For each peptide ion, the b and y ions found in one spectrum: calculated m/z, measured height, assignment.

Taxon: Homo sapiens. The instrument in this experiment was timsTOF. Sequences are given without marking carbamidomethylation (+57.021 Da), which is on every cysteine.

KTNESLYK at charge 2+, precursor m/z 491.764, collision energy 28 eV
230.150 (100) [b2+]
310.176 (23) [y2+]
423.260 (55) [y3+]
560.267 (66) [b5+]
639.335 (53) [y5+]
673.352 (38) [b6+]
753.378 (34) [y6+]
836.415 (38) [b7+]
854.425 (58) [y7+]

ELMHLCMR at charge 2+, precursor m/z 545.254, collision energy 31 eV
243.134 (14) [b2+]
306.159 (12) [y2+]
374.174 (9) [b3+]
466.190 (32) [y3+]
511.233 (7) [b4+]
579.274 (33) [y4+]
624.317 (10) [b5+]
716.333 (100) [y5+]
784.348 (9) [b6+]
847.374 (28) [y6+]
915.389 (11) [b7+]
960.458 (13) [y7+]

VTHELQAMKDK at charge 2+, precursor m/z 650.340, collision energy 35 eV
262.140 (47) [y2+]
338.182 (60) [b3+]
390.235 (100) [y3+]
467.225 (88) [b4+]
521.275 (25) [y4+]
580.309 (69) [b5+]
592.312 (61) [y5+]
708.367 (24) [b6+]
720.371 (52) [y6+]
779.405 (38) [b7+]
833.455 (33) [y7+]
910.445 (17) [b8+]
962.498 (27) [y8+]
1038.540 (53) [b9+]
1099.556 (14) [y9+]
1153.567 (26) [b10+]
1200.604 (42) [y10+]

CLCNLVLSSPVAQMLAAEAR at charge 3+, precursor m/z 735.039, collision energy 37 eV
246.156 (56) [y2+]
375.199 (38) [y3+]
446.236 (43) [y4+]
480.750 (50) [y9++]
517.273 (30) [y5+]
548.196 (23) [b4+]
578.811 (54) [y11++]
622.327 (38) [y12++]
630.357 (100) [y6+]
661.280 (45) [b5+]
760.348 (39) [b6+]
761.397 (64) [y7+]
873.432 (50) [b7+]
889.456 (62) [y8+]
960.464 (16) [b8+]
960.493 (44) [y9+]
1059.562 (27) [y10+]
1156.614 (25) [y11+]
1243.617 (63) [b11+]
1243.646 (31) [y12+]
1314.654 (15) [b12+]
1330.678 (14) [y13+]

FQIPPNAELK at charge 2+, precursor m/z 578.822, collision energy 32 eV
276.134 (54) [b2+]
389.218 (11) [b3+]
460.277 (23) [y4+]
671.372 (12) [y6+]
768.404 (19) [b7+]
768.425 (100) [y7+]
881.509 (11) [y8+]

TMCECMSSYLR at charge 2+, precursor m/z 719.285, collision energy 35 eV
233.095 (31) [b2+]
288.203 (40) [y2+]
393.126 (58) [b3+]
451.266 (42) [y3+]
522.169 (10) [b4+]
538.298 (31) [y4+]
625.330 (35) [y5+]
682.199 (21) [b5+]
756.371 (33) [y6+]
813.240 (26) [b6+]
916.402 (100) [y7+]
1045.444 (38) [y8+]
1205.475 (38) [y9+]
1336.515 (16) [y10+]

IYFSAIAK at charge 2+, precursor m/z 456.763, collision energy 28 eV
218.150 (26) [y2+]
277.155 (33) [b2+]
331.234 (16) [y3+]
402.271 (29) [y4+]
489.303 (30) [y5+]
582.292 (12) [b5+]
636.372 (83) [y6+]
799.435 (100) [y7+]

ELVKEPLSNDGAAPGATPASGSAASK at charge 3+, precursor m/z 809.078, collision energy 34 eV
551.280 (100) [y13++]
586.799 (42) [y14++]
591.804 (28) [b11++]
599.340 (29) [b5+]
607.305 (15) [y7+]
627.322 (37) [b12++]
662.841 (8) [b13++]
678.342 (20) [y8+]
775.394 (47) [y9+]
775.396 (10) [b16++]
809.477 (14) [b7+]
825.920 (21) [b17++]
876.442 (26) [y10+]
1004.501 (15) [y12+]
1010.552 (14) [b9+]
1101.553 (23) [y13+]
1125.579 (20) [b10+]
1172.591 (29) [y14+]
1324.674 (23) [b13+]

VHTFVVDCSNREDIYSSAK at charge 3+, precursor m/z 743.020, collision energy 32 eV
237.135 (58) [b2+]
338.182 (84) [b3+]
392.214 (100) [y4+]
584.319 (75) [b5+]
658.314 (89) [b11++]
668.361 (61) [y6+]
683.388 (51) [b6+]
715.322 (31) [y12++]
798.414 (50) [b7+]
822.370 (52) [y14++]
871.904 (44) [y15++]
945.439 (41) [y16++]
995.962 (87) [y17++]
1064.492 (99) [y18++]
1068.532 (72) [y9+]

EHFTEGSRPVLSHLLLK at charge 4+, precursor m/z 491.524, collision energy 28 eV
260.197 (61) [y2+]
267.109 (58) [b2+]
312.216 (52) [y5++]
355.732 (100) [y6++]
373.281 (74) [y3+]
414.177 (79) [b3+]
472.715 (92) [b8++]
486.365 (76) [y4+]
588.385 (57) [y10++]
623.424 (38) [y5+]
660.411 (76) [y12++]
670.833 (81) [b12++]
710.456 (49) [y6+]
724.933 (61) [y13++]
739.363 (66) [b13++]
775.457 (66) [y14++]

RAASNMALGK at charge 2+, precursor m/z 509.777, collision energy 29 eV
317.218 (87) [y3+]
386.215 (53) [b4+]
388.255 (84) [y4+]
500.258 (100) [b5+]
519.296 (32) [y5+]
631.298 (84) [b6+]
702.335 (84) [b7+]
720.371 (34) [y7+]
815.419 (56) [b8+]
862.445 (50) [y9+]
872.441 (56) [b9+]

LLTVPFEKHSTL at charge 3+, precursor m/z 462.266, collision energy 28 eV
227.175 (10) [b2+]
229.124 (19) [y4++]
328.223 (10) [b3+]
457.241 (9) [y4+]
529.287 (22) [y9++]
533.308 (19) [b9++]
579.811 (100) [y10++]
585.336 (17) [y5+]
627.348 (16) [b11++]
636.353 (44) [y11++]
958.499 (16) [y8+]